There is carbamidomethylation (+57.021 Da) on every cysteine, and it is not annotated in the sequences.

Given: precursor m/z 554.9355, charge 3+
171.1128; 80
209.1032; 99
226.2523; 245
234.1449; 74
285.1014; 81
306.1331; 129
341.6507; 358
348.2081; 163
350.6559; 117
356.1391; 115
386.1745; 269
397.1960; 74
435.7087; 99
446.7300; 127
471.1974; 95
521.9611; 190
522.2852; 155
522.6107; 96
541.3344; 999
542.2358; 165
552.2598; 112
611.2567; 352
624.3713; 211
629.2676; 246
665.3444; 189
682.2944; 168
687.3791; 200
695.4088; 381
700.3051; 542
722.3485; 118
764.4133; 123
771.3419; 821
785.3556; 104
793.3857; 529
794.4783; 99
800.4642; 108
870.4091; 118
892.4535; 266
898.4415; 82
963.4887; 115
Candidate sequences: {"HADFASAAVAT(+79.97)PPISK": "99%"}
Mods: phosphorylation on T11
Mass error: +1.9 ppm
Intensity explained: 79%
Bonds covered: 10 of 15
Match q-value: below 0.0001
Residues the ladder does not order: H1-A2, D3-F4, P12-I14, S15-K16
Fragment annotation:
internal AV	171.11
b2	209.10
y2	234.14
b6-H2O++	306.13
b7-H2O++	341.65
y7-H3PO4++	348.21
b7++	350.66
b8++	386.17
y7++	397.20
b9++	435.71
y8++	446.73
b4	471.20
y5	541.33
b5	542.24
b6-H2O	611.26
y6-H3PO4	624.37
b6	629.27
b7-H2O	682.29
y7-H3PO4	695.41
b7	700.31
y6	722.35
b8	771.34
y7	793.39
y8-H3PO4	794.48
b9	870.41
y8	892.45
y9	963.49

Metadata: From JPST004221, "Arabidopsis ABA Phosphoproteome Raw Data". Sample origin: Arabidopsis thaliana. Recorded for this sample: strain: Col-0; genotype: wild type; material: root; treatment: abscisic acid (ABA); dose: 50 µM; time: 0 min; extract: phosphopeptide enrichment (HAMMOC). Protease used: trypsin. MS instrument: Q Exactive | fragmentation: HCD.